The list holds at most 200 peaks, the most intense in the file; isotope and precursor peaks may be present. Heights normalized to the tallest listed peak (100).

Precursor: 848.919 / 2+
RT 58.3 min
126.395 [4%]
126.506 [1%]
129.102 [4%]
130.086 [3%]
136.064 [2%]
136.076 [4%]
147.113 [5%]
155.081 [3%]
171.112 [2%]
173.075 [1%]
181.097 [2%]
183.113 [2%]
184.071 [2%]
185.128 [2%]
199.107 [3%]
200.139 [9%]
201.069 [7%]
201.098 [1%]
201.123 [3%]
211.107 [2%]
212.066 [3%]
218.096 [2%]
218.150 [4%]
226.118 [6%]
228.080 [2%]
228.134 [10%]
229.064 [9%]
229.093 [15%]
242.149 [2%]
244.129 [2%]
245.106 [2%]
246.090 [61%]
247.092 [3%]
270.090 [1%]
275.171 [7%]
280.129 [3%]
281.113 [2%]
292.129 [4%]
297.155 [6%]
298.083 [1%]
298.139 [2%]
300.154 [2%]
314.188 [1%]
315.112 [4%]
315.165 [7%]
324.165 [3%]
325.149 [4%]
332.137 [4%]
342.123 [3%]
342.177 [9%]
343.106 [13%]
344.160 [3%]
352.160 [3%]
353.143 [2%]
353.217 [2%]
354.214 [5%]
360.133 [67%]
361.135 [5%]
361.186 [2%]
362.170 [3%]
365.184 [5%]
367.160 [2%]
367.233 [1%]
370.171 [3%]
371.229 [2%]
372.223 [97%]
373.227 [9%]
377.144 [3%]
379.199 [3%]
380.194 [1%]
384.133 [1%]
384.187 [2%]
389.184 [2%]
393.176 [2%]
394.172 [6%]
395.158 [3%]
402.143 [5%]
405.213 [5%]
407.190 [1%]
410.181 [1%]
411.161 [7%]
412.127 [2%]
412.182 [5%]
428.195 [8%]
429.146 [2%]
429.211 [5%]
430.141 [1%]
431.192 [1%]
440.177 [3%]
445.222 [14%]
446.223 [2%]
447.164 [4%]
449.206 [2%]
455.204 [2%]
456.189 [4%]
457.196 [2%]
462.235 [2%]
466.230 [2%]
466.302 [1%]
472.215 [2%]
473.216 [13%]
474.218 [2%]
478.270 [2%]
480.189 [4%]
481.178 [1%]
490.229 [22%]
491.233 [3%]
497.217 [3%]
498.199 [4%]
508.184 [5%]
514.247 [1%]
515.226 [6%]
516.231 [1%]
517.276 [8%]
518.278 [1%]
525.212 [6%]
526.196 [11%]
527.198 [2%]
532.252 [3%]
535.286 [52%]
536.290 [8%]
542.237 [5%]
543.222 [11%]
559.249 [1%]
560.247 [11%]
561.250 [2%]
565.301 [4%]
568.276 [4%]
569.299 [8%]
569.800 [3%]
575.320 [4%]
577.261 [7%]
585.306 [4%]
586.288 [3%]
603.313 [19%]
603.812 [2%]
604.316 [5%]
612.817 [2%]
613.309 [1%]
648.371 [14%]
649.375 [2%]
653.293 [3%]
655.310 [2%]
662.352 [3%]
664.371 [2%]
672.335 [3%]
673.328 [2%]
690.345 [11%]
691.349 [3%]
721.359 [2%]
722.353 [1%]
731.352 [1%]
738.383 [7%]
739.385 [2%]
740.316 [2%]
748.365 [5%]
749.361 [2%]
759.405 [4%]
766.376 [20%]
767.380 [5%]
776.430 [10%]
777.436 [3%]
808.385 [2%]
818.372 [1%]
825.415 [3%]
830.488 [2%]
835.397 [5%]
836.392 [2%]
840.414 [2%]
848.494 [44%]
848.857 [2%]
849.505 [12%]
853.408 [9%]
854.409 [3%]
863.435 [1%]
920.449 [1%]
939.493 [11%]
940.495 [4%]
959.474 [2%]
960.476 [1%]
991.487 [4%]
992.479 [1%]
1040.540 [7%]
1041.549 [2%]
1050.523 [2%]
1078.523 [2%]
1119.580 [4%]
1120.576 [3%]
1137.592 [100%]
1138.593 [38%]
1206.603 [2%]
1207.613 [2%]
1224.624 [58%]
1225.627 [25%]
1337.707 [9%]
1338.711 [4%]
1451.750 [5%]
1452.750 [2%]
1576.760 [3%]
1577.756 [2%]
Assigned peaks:
- y1-H2O, 129.102
- y1-NH3, 130.086
- Imm-Y, 136.076
- y1, 147.113
- internal PG, 155.081
- internal PT-CO, 171.112
- internal PT-H2O, 181.097
- internal PT, 199.107
- y2-H2O, 200.139
- internal NN-CO, 201.098
- y2-NH3, 201.123
- a2, 218.096
- y2, 218.150
- internal PGA, 226.118
- b2-H2O, 228.080
- internal NL, 228.134
- b2-NH3, 229.064
- internal NN, 229.093
- internal QI, 242.149
- b2, 246.090
- b2 isotope, 247.092
- y3, 275.171
- internal YQ, 292.129
- internal NLS-H2O, 297.155
- internal NLS, 315.165
- a3, 332.137
- b3-H2O, 342.123
- internal NNL, 342.177
- b3-NH3, 343.106
- internal PTY-H2O, 344.160
- y4-H2O, 354.214
- b3, 360.133
- b3 isotope, 361.135
- internal PTY, 362.170
- y4, 372.223
- y4 isotope, 373.227
- internal YPGA, 389.184
- internal TYQ, 393.176
- internal YQI, 405.213
- internal NNLS, 429.211
- a4, 445.222
- a4 isotope, 446.223
- b4-H2O, 455.204
- b4-NH3, 456.189
- b4-NH3 isotope, 457.196
- b4, 473.216
- b4 isotope, 474.218
- internal PTYQ, 490.229
- internal PTYQ isotope, 491.233
- a5, 532.252
- y5, 535.286
- y5 isotope, 536.290
- b5-H2O, 542.237
- b5-NH3, 543.222
- b5, 560.247
- b5 isotope, 561.250
- internal YQIY, 568.276
- y10++, 569.299
- y10++ isotope, 569.800
- internal PTYQI, 603.313
- internal PTYQI isotope, 604.316
- y11++, 612.817
- y6, 648.371
- y6 isotope, 649.375
- y7-NH3, 759.405
- internal PTYQIY, 766.376
- internal PTYQIY isotope, 767.380
- y7, 776.430
- y7 isotope, 777.436
- p-NH3++, 840.414
- y8, 939.493
- y8 isotope, 940.495
- y9, 1040.540
- y9 isotope, 1041.549
- y10-H2O, 1119.580
- y10-H2O isotope, 1120.576
- y10, 1137.592
- y10 isotope, 1138.593
- y11-H2O, 1206.603
- y11-H2O isotope, 1207.613
- y11, 1224.624
- y11 isotope, 1225.627
- y12, 1337.707
- y12 isotope, 1338.711
- y13, 1451.750
- y13 isotope, 1452.750
Likeliest peptide: MNNLSPTYQIYPGAK
Confidence: high, 99%
Lower-ranked matches: -
PTMs: none
Calculated monoisotopic mass: 1695.8290 Da
Intensity explained: 71%
Bonds covered: 13 of 14
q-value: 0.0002
Protein: Peptidoglycan hydrolase (PBR_2078, D8DY42)
Position in protein: 293-307
Taxon: Segatella baroniae
Neutral mass: 1695.823 Da

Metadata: The biological material was derived from Segatella baroniae B14. The sample: strain: B14; material: cells; medium: M2-B. The proteins underwent trypsin digestion. The measurements used Q Exactive HF as the mass spectrometer and HCD for fragmentation.